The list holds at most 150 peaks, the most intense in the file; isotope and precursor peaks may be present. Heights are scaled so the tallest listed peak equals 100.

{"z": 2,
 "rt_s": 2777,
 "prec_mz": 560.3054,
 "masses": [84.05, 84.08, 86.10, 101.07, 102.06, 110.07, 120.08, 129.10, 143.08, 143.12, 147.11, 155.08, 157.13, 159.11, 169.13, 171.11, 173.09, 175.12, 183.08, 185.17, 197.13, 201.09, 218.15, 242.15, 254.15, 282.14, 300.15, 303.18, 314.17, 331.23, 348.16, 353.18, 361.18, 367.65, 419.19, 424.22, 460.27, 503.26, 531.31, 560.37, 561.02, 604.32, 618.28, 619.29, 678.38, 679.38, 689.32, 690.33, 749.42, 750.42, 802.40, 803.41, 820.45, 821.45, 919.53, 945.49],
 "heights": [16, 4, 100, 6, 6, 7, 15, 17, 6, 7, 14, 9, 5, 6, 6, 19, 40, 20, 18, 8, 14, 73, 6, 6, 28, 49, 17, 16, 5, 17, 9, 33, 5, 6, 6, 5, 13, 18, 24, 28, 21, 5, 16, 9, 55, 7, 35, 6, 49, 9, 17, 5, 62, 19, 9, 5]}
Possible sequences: none found

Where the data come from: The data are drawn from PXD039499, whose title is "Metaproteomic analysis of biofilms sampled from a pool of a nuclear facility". Conditions of this sample: organism: biofilm bacterial community (Sphingomonas, Caulobacter, Acidovorax); material: biofilm scraped from pool wall; setting: storage pool for radioactive materials in a nuclear facility. The sample was digested using trypsin. Instrument: Q Exactive HF.